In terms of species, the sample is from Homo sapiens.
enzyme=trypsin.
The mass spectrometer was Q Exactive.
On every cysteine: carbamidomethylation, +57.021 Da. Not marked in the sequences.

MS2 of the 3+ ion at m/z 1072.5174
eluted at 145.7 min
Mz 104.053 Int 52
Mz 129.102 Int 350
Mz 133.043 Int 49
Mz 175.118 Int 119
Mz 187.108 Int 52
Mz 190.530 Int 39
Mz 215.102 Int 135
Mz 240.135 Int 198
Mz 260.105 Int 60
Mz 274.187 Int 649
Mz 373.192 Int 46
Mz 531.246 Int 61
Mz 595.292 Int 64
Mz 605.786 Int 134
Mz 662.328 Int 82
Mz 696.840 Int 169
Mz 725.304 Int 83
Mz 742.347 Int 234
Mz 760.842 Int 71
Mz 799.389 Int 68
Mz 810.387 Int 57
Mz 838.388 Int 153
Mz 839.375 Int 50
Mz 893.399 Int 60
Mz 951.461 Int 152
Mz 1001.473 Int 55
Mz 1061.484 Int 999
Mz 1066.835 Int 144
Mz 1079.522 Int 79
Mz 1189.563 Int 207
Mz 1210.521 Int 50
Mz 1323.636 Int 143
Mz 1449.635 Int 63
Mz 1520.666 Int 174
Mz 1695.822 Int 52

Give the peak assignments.
104.053 Imm-M, 133.043 Imm-C(cam), 175.118 y1, 187.108 a2, 215.102 b2, 260.105 int MQ, 274.187 y2, 373.192 int LQM, 531.246 y10^2, 595.292 y11^2, 605.786 b10^2, 662.328 b11^2, 725.304 b6, 742.347 b12^2, 760.842 y14^2, 810.387 y15^2, 838.388 b7, 893.399 y8, 951.461 b8, 1061.484 y10, 1066.835 parent-NH3^3, 1079.522 b9, 1189.563 y11, 1323.636 b11, 1449.635 y13, 1695.822 b14

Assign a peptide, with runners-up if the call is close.
DVMQNHLLQMLCLVAMEKPASTNSDDVR
Confidence in the match: very strong, 99%
Competing matches: nothing close

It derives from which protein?
Glucose-6-phosphate 1-dehydrogenase (G6PD, P11413), residues 258 to 285.

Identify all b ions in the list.
b2, b6, b7, b8, b9, b10, b11, b12 and b14.

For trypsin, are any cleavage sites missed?
There are none.